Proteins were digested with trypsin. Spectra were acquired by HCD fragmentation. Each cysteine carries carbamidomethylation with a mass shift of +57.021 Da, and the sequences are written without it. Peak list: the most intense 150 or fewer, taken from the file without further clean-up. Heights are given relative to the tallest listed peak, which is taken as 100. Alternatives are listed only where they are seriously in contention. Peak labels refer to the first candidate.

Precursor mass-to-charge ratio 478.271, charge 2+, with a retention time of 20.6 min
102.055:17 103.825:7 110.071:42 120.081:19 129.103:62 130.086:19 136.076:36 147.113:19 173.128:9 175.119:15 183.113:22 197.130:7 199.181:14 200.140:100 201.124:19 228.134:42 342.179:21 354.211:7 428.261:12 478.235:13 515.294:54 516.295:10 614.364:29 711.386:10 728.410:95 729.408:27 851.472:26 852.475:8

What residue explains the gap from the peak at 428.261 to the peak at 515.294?
With a residue mass of 87.032, serine (S) matches the gap of 87.033.

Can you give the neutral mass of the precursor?
(m/z − 1.00728) × 2 = 954.527 Da.

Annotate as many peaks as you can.
a2: 200.140
y7: 728.410
y5: 515.294
b2: 228.134
y6: 614.364
y7 isotope: 729.408
b3: 342.179
y1: 175.119
y4: 428.261
y5 isotope: 516.295
y7-NH3: 711.386
int PV: 197.130
y3-NH3: 354.211

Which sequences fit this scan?
NLNVSGPVR
Est. probability: 99%